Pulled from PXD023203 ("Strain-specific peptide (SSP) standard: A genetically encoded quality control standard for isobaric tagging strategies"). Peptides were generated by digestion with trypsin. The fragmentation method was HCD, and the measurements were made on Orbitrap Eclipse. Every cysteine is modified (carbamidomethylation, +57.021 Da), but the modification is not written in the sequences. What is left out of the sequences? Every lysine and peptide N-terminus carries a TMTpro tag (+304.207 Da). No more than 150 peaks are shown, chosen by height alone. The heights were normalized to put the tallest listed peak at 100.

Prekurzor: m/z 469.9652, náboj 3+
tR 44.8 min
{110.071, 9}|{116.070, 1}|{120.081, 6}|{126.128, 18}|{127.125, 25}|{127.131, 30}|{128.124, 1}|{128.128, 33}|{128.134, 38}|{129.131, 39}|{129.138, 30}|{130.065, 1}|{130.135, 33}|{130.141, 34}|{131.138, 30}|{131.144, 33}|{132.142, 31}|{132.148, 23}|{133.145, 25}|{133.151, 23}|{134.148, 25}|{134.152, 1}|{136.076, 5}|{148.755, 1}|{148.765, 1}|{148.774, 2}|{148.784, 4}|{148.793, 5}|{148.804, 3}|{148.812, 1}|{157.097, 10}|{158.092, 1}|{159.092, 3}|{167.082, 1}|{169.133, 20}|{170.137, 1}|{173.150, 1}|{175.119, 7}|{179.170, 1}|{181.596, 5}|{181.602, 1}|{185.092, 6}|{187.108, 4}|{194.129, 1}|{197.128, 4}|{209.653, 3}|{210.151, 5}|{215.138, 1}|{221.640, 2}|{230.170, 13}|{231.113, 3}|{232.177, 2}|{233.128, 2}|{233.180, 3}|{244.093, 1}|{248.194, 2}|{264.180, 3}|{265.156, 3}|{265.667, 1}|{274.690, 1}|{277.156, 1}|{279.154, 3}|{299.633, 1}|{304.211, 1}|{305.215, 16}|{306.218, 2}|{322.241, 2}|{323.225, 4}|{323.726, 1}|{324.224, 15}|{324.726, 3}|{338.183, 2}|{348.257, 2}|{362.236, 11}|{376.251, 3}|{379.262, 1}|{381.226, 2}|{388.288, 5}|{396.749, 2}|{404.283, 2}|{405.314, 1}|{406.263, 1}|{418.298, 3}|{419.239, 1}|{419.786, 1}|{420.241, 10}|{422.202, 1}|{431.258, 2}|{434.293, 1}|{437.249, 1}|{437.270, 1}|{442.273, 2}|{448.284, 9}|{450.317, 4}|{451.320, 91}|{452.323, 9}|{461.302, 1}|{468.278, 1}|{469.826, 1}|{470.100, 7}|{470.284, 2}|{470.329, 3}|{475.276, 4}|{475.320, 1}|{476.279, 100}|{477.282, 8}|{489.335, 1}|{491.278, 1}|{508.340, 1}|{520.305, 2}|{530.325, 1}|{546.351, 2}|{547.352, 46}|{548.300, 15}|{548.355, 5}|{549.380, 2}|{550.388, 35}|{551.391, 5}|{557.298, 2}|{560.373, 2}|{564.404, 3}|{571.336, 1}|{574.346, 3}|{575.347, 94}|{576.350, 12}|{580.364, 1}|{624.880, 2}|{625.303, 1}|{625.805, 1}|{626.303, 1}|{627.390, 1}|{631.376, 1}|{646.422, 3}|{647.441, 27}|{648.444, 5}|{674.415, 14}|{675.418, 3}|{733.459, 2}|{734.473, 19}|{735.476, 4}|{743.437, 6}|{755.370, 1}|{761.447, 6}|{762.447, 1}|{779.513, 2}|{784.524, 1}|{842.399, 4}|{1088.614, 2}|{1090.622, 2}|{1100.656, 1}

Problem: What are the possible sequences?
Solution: {"GNVVSPVK": "secure"}

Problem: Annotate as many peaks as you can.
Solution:
126.128,reporter
127.125,reporter
127.131,reporter
128.124,reporter
128.128,reporter
128.134,reporter
129.131,reporter
129.138,reporter
130.135,reporter
130.141,reporter
131.138,reporter
131.144,reporter
132.142,reporter
132.148,reporter
133.145,reporter
133.151,reporter
134.148,reporter
134.152,reporter
157.097,int. SP-CO
167.082,int. SP-H2O
169.133,int. PV-CO
170.137,int. PV-CO iso1
185.092,int. SP
187.108,int. VS
197.128,int. PV
305.215,whole tag
306.218,whole tag iso1
324.224,y3++
324.726,y3++ iso1
362.236,b1
434.293,y1-NH3
448.284,a2
451.320,y1
452.323,y1 iso1
476.279,b2
477.282,b2 iso1
547.352,a3
548.355,a3 iso1
550.388,y2
551.391,y2 iso1
575.347,b3
576.350,b3 iso1
646.422,a4
647.441,y3
648.444,y3 iso1
674.415,b4
675.418,b4 iso1
734.473,y4
735.476,y4 iso1
743.437,b5-H2O
761.447,b5
762.447,b5 iso1

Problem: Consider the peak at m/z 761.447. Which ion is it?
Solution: What appears at m/z 761.447 is b5, namely the first 5 residues (GNVVS), charge 1+.

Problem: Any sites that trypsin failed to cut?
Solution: Zero missed sites.